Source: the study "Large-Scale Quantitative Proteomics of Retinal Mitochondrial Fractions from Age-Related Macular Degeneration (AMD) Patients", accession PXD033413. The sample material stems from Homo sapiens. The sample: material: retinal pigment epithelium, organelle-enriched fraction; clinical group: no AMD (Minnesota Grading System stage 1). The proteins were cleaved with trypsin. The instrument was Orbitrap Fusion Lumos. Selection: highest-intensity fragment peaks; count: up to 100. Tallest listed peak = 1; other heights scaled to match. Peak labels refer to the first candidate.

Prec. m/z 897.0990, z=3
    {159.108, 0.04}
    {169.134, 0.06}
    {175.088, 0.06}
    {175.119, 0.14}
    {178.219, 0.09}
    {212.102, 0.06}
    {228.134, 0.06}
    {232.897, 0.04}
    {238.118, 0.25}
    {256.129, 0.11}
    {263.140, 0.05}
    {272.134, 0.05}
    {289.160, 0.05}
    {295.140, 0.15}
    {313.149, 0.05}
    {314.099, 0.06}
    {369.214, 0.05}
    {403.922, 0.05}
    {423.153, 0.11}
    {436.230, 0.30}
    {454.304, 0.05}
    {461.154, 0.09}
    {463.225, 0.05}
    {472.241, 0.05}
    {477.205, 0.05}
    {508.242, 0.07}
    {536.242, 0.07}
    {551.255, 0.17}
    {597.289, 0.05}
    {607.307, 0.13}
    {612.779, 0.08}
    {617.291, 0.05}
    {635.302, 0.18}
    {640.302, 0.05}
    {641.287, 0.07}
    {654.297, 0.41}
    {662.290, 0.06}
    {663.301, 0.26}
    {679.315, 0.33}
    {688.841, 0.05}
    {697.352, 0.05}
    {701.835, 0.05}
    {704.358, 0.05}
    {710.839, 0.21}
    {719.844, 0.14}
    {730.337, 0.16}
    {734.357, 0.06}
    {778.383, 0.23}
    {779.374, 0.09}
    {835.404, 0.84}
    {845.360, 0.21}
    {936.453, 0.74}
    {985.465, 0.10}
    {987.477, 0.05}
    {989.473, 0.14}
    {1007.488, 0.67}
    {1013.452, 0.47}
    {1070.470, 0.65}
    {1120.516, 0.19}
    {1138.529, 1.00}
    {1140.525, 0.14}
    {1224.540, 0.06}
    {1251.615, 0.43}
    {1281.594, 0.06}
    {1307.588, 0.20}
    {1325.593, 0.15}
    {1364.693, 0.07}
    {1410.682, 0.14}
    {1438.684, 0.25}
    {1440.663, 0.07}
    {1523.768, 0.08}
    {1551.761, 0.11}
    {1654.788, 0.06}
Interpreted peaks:
175.119 → y(1)
212.102 → internal-GPG
228.134 → internal-VQ
238.118 → internal-PGT-H2O
256.129 → internal-PGT
272.134 → y(2)-NH3
289.160 → y(2)
313.149 → internal-GPGT
314.099 → b(3)-H2O
369.214 → internal-PGTL
436.230 → y(3)
461.154 → b(4)
551.255 → y(4)
612.779 → b(12)(2+)
654.297 → b(13)-H2O(2+)
662.290 → y(5)-NH3
663.301 → b(13)(2+)
679.315 → y(5)
710.839 → b(14)-H2O(2+)
719.844 → b(14)(2+)
730.337 → b(6)
778.383 → y(6)
835.404 → y(7)
845.360 → b(7)
936.453 → y(8)
989.473 → y(9)-H2O
1007.488 → y(9)
1013.452 → b(9)
1070.470 → b(10)
1120.516 → y(10)-H2O
1138.529 → y(10)
1224.540 → b(12)
1251.615 → y(11)
1307.588 → b(13)-H2O
1325.593 → b(13)
1364.693 → y(12)
1410.682 → a(14)
1438.684 → b(14)
1523.768 → a(15)
1551.761 → b(15)
Match: DSEELRDPAGPGTLIMATGVQDFNR
Estimated probability: 99%
Elemental formula: C113H181N33O41S
Calculated mass: 2688.2813 Da
Precursor mass error: -2.3 ppm
Intensity explained: 81%
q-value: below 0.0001
From protein: GRAM domain-containing protein 4 (GRAMD4, Q6IC98)
Residues: 47-71
Protein's organism: Homo sapiens